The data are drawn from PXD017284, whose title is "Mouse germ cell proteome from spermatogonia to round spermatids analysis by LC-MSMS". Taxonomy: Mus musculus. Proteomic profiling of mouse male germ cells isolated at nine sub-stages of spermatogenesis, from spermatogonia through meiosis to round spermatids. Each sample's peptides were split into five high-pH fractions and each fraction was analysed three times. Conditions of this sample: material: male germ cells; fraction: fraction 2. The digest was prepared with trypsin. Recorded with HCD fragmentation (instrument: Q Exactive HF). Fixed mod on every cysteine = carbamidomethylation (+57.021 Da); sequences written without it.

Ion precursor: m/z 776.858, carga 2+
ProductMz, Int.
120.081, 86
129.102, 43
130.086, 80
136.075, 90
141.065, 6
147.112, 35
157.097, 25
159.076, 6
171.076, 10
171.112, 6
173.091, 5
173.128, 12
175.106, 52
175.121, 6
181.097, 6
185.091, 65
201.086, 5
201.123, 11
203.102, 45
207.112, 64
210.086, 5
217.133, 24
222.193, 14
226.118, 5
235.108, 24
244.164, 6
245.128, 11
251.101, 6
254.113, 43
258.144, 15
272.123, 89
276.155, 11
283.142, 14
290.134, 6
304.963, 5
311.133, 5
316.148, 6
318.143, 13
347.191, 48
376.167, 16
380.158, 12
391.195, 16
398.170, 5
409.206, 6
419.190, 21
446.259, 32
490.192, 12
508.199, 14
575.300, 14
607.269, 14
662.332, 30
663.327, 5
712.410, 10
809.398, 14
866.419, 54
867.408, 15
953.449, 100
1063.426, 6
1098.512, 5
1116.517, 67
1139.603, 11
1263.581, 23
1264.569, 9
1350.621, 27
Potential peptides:
  TTSFYSGFSEVAEK (prob. 99%)
Intensity explained: 77%
Bonds covered: 12 of 13
From protein: AT-rich interactive domain-containing protein 4B (Arid4b, A2CG63)
Species: Mus musculus
Neutral mass: 1551.701 Da
Peak labels: 147.11 = y1+ | 276.16 = y2+ | 347.19 = y3+ | 446.26 = y4+ | 575.30 = y5+ | 662.33 = y6+ | 809.40 = y7+ | 866.42 = y8+ | 953.45 = y9+ | 1116.52 = y10+ | 1263.58 = y11+ | 1350.62 = y12+ | 203.10 = b2+ | 290.13 = b3+ | 129.10 = y1-H2O+ | 130.09 = y1-NH3+ | 258.14 = y2-H2O+ | 1098.51 = y10-H2O+ | 185.09 = b2-H2O+ | 272.12 = b3-H2O+ | 419.19 = b4-H2O+ | 175.11 = a2+ | 171.11 = int(VA) | 173.09 = int(AE-CO) | 201.09 = int(AE) | 207.11 = int(SF-CO) | 235.11 = int(SF) | 251.10 = int(YS) | 316.15 = int(SEV) | 380.16 = int(SFY-H2O) | 398.17 = int(SFY) | 120.08 = immonium F | 136.08 = immonium Y